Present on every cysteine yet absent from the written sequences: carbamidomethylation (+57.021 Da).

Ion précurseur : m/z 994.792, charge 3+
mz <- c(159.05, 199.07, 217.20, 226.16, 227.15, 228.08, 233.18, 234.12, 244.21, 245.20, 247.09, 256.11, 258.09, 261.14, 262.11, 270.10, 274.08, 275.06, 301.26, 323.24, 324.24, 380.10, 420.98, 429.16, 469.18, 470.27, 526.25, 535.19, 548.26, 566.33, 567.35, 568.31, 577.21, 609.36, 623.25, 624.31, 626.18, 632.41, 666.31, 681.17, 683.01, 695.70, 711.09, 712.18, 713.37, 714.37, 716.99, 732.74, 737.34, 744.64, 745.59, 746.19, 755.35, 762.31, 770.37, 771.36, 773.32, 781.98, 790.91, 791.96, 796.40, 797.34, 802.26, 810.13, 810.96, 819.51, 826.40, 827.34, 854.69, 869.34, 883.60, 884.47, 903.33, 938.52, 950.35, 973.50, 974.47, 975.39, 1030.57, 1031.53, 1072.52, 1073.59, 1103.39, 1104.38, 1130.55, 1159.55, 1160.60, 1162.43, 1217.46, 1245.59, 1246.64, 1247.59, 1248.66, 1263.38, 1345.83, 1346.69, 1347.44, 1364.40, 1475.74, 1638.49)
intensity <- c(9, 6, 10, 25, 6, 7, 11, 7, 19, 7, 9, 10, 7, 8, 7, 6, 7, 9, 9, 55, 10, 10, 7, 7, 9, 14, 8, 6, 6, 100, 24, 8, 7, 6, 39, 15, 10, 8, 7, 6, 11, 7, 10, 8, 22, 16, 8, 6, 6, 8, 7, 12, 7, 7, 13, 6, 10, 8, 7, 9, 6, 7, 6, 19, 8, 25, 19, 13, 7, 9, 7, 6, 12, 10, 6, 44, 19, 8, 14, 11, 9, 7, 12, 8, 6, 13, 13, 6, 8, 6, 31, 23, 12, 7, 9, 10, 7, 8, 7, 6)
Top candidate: unidentified
Neutral mass: 2981.354 Da

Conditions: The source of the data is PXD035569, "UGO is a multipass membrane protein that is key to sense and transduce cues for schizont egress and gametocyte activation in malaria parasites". Taxonomy: Plasmodium berghei ANKA. The sample: strain: ANKA; material: purified gametocytes; extract: co-immunoprecipitation, on-bead trypsin digest. The protease used was trypsin. What were the spectra measured on? Orbitrap Fusion Lumos. Low-resolution MS/MS; allow 0.5 m/z on fragment masses.